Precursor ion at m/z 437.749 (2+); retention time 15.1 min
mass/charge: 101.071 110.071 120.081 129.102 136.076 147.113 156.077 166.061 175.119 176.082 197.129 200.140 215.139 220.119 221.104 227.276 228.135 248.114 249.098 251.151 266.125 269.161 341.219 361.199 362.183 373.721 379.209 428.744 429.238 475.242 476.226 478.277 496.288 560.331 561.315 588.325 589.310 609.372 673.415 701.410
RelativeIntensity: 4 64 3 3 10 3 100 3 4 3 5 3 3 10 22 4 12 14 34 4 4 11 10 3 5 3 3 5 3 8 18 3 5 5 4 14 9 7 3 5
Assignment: QHLNLLH
How sure: near certain
Competing matches: n/a
Modifications: none; Monoisotopic mass: 873.4821 Da; Share of listed intensity explained: 80%; Bonds covered: 5 of 6; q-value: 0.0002; Order taken from the database: N4-L5
Peaks accounted for: 156.077 [y1]; 269.161 [y2]; 496.288 [y4]; 609.372 [y5]; 373.721 [y6^2]; 266.125 [b2]; 379.209 [b3]; 251.151 [y2-H2O]; 478.277 [y4-H2O]; 248.114 [b2-H2O]; 249.098 [b2-NH3]; 361.199 [b3-H2O]; 362.183 [b3-NH3]; 475.242 [b4-H2O]; 476.226 [b4-NH3]; 588.325 [b5-H2O]; 589.310 [b5-NH3]; 701.410 [b6-H2O]; 101.071 [a1]; 428.744 [precursor-H2O^2]; 429.238 [precursor-NH3^2]; 200.140 [internal LN-CO]; 228.135 [internal LN]; 341.219 [internal LNL]; 110.071 [immonium H]

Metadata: Enzymatic digestion was performed using trypsin. Frag. method: HCD.